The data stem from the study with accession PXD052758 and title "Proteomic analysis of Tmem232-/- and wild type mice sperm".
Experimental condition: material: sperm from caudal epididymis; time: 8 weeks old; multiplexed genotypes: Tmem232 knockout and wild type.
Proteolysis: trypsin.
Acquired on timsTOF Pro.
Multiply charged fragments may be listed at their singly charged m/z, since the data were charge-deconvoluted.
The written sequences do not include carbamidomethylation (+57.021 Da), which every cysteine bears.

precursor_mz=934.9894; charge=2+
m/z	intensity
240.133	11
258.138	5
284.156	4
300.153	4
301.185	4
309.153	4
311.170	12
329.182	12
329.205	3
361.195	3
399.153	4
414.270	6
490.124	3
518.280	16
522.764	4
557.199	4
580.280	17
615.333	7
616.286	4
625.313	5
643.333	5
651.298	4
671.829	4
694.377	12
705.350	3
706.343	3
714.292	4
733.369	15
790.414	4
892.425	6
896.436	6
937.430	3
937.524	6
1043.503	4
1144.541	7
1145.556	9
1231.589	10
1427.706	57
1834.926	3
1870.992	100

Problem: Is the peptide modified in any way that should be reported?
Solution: No modifications to list.

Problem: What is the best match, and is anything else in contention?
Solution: GLSAIPVSTFYSQPHHK (confidence 99%)

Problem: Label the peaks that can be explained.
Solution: {"y4": 518.280, "y6": 733.369, "y7": 896.436, "y8": 1043.503, "y9": 1144.541, "y10": 1231.589, "y10^2": 616.286, "y12": 1427.706, "b4": 329.182, "y12-18^2": 705.350, "b3-18": 240.133, "b4-18": 311.170, "a4": 301.185}

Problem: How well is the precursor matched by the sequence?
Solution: The calculated m/z equals 934.9863; accordingly, the error equals +3.3 ppm.